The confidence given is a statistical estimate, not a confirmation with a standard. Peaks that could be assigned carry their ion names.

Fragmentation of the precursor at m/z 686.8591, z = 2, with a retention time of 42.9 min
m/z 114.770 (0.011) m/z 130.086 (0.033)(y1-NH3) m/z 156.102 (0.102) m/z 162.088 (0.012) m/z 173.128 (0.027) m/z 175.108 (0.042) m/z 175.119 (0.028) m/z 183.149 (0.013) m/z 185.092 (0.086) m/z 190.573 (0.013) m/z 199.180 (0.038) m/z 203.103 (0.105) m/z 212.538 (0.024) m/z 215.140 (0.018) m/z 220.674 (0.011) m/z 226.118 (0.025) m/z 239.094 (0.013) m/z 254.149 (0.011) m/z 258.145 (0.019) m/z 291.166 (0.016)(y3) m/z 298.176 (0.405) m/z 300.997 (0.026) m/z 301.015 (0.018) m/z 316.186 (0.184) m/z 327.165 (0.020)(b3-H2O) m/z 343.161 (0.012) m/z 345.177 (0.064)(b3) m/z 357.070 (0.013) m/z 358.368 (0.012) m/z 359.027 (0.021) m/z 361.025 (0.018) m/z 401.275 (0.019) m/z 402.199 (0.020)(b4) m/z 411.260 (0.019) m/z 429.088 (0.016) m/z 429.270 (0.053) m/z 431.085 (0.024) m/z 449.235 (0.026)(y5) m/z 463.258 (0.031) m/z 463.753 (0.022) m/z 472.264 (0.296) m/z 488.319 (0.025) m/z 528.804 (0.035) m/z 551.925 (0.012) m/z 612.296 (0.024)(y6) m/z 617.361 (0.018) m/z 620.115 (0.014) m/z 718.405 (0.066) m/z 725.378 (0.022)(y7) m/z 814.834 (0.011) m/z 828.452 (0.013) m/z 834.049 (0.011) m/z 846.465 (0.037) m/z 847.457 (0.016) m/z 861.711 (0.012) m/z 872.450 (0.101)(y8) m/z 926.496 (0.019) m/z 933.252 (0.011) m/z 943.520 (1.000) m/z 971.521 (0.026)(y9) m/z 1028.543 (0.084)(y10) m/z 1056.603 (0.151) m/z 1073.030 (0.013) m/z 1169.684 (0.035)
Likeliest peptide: SGK(+72.02)GVFLYSAGSK (prob. 40%)
Observed mass: 1371.704 Da

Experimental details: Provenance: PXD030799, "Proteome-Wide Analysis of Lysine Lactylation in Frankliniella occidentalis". The sample is from Frankliniella sp. BIOUG14947-G11. Survey of lysine lactylation across the proteome of the western flower thrips, a vector of plant viruses. Whole thrips proteins were digested and lactylated peptides were enriched with an anti-lactyllysine antibody; there are no experimental groups. Experimental condition: material: whole insect; extract: anti-lactyllysine immunoaffinity enrichment. The proteins underwent trypsin digestion. Recorded with HCD fragmentation (instrument: Q Exactive HF).